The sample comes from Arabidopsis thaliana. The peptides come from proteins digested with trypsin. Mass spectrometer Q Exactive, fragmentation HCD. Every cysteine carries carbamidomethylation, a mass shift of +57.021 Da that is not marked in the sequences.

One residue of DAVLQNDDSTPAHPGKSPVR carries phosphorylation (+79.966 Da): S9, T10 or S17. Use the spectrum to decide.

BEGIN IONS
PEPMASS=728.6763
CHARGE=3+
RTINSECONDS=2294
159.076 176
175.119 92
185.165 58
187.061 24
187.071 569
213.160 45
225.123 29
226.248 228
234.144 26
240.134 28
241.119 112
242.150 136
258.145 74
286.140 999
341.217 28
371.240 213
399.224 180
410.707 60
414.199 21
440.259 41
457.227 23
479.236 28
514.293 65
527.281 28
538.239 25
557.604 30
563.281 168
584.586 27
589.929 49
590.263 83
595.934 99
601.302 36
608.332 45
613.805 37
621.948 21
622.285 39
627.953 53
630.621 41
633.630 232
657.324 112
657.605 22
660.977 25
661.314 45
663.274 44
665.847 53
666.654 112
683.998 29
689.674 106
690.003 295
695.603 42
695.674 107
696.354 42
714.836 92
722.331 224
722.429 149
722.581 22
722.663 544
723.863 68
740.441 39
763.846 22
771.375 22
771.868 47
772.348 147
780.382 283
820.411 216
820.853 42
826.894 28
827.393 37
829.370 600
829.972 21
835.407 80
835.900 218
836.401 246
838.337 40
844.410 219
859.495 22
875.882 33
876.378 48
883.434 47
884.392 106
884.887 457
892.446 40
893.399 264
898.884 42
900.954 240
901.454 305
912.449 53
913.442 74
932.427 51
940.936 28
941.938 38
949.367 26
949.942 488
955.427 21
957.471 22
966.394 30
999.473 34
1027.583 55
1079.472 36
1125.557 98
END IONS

Putting the modification on S17 matches y10++ at 563.281, y7+ at 820.411 and y10+ at 1125.557; putting it on T10 does not. Judged by y10++ at 563.281, y7+ at 820.411 and y10+ at 1125.557, the fit is to S17 and not to S9. The position is S17, as in DAVLQNDDSTPAHPGKS[+79.9663]PVR.

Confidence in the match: 0.99
Fragment assignments:
| m/z | ion |
|---|---|
| 159.076 | a2+ |
| 175.119 | y1+ |
| 185.165 | internal VL-CO |
| 187.071 | b2+ |
| 213.160 | internal VL |
| 242.150 | internal LQ |
| 258.145 | a3+ |
| 286.140 | b3+ |
| 341.217 | internal VLQ |
| 371.240 | y3+ |
| 399.224 | b4+ |
| 410.707 | y7++ |
| 440.259 | y4-H3PO4+ |
| 479.236 | y8++ |
| 514.293 | y10-H3PO4++ |
| 527.281 | b5+ |
| 538.239 | y4+ |
| 563.281 | y10++ |
| 608.332 | y12-H3PO4++ |
| 613.805 | y11++ |
| 633.630 | y17+++ |
| 657.324 | y12++ |
| 665.847 | y13-H3PO4++ |
| 666.654 | y18+++ |
| 714.836 | y13++ |
| 722.331 | b14-H2O++ |
| 722.429 | y7-H3PO4+ |
| 772.348 | y14++ |
| 780.382 | y15-H3PO4++ |
| 820.411 | y7+ |
| 820.853 | y15-NH3++ |
| 829.370 | y15++ |
| 844.410 | y16-H3PO4++ |
| 859.495 | y8-H3PO4+ |
| 884.392 | y16-H2O++ |
| 884.887 | y16-NH3++ |
| 893.399 | y16++ |
| 898.884 | b17-NH3++ |
| 900.954 | y17-H3PO4++ |
| 901.454 | y17-H3PO4++ 13C |
| 940.936 | y17-H2O++ |
| 949.942 | y17++ |
| 957.471 | y8+ |
| 999.473 | y18++ |
| 1027.583 | y10-H3PO4+ |
| 1125.557 | y10+ |